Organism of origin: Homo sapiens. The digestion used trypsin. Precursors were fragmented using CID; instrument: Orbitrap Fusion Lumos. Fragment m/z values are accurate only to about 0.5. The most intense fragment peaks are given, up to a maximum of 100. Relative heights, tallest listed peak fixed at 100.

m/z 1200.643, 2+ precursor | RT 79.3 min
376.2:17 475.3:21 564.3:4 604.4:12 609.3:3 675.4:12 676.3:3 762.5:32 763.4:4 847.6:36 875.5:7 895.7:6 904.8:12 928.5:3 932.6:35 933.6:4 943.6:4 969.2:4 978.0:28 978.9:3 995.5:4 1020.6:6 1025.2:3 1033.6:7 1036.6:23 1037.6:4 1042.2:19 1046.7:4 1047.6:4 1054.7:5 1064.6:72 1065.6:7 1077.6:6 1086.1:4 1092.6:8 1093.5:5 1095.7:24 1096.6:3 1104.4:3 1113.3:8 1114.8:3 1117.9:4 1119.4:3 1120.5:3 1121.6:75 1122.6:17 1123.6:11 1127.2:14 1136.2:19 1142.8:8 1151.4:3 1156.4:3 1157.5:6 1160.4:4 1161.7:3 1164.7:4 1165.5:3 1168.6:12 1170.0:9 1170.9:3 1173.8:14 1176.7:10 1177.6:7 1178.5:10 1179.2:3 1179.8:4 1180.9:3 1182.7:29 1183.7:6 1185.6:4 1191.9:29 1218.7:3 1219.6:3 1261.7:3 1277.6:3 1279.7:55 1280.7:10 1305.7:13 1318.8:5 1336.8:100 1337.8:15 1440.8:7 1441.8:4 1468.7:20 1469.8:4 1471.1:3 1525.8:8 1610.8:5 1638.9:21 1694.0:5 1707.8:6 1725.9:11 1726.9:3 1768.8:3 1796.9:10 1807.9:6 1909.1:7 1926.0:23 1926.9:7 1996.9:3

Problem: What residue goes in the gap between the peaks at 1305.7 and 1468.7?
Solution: Observed 163.0, residue mass 163.1, matched to tyrosine (Y).

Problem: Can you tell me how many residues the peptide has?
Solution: Peptide length = 18 residues.

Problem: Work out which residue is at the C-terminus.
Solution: Lysine, written K.

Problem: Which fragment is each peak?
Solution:
| m/z | ion |
|---|---|
| 376.2 | y1 |
| 475.3 | y2 |
| 604.4 | y3 |
| 675.4 | y4 |
| 676.3 | y4+i |
| 762.5 | y5 |
| 763.4 | y5+i |
| 847.6 | y12^2 |
| 875.5 | y6 |
| 904.8 | y13^2 |
| 932.6 | y7 |
| 933.6 | y7+i |
| 978.0 | y14^2 |
| 1036.6 | a7 |
| 1042.2 | y15^2 |
| 1046.7 | b7-H2O |
| 1047.6 | b7-NH3 |
| 1064.6 | b7 |
| 1065.6 | b7+i |
| 1077.6 | y8-H2O |
| 1092.6 | y16^2 |
| 1095.7 | y8 |
| 1096.6 | y8+i |
| 1121.6 | b8 |
| 1122.6 | b8+i |
| 1127.2 | y17-H2O^2 |
| 1136.2 | y17^2 |
| 1164.7 | y9-H2O |
| 1165.5 | y9-H2O+i |
| 1182.7 | y9 |
| 1183.7 | y9+i |
| 1191.9 | precursor-H2O^2 |
| 1218.7 | b9 |
| 1261.7 | y10-H2O |
| 1279.7 | y10 |
| 1280.7 | y10+i |
| 1305.7 | b10 |
| 1318.8 | y11-H2O |
| 1336.8 | y11 |
| 1337.8 | y11+i |
| 1440.8 | a11 |
| 1468.7 | b11 |
| 1469.8 | b11+i |
| 1525.8 | b12 |
| 1638.9 | b13 |
| 1694.0 | y12 |
| 1725.9 | b14 |
| 1726.9 | b14+i |
| 1796.9 | b15 |
| 1909.1 | b16-NH3 |
| 1926.0 | b16 |
| 1926.9 | b16+i |

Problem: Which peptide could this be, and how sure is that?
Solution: [Acetyl]-SSTQFNK[TMT6plex]GPSYGLSAEVK[TMT6plex]
Probability correct: 0.99
Other possibilities: nothing close